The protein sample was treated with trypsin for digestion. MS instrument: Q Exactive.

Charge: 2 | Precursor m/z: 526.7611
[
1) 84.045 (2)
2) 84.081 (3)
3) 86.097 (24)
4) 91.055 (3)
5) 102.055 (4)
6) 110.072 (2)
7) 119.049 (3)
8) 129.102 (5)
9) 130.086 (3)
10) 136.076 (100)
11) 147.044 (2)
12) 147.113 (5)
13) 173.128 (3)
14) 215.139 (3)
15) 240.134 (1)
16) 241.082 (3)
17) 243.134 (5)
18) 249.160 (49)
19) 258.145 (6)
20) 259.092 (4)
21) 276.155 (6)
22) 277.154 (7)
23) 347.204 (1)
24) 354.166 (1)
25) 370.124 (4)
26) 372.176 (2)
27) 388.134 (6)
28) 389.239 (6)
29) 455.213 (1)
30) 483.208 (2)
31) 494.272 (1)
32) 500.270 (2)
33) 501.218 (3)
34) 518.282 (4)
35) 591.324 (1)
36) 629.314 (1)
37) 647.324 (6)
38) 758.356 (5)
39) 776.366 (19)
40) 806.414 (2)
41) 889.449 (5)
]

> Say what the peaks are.
84.045 -> imm. E-H2O, 84.081 -> imm. K-NH3, 86.097 -> imm. L/I, 102.055 -> imm. E, 129.102 -> y1-H2O, 130.086 -> y1-NH3, 136.076 -> imm. Y, 147.113 -> y1, 215.139 -> internal LE-CO, 241.082 -> internal EE-H2O, 243.134 -> internal LE, 249.160 -> a2, 258.145 -> y2-H2O, 259.092 -> internal EE, 276.155 -> y2, 277.154 -> b2, 354.166 -> internal LEE-H2O, 370.124 -> internal EEE-H2O, 372.176 -> internal LEE, 388.134 -> internal EEE, 389.239 -> y3, 500.270 -> y4-H2O, 501.218 -> internal LEEE, 518.282 -> y4, 629.314 -> y5-H2O, 647.324 -> y5, 758.356 -> y6-H2O, 776.366 -> y6, 889.449 -> y7

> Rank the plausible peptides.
{"YLEEELEK": "99%"}

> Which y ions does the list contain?
y1, y2, y3, y4, y5, y6 and y7.

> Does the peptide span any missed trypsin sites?
None were missed.

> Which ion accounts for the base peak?
m/z 136.076, ion imm. Y, the immonium ion of tyrosine.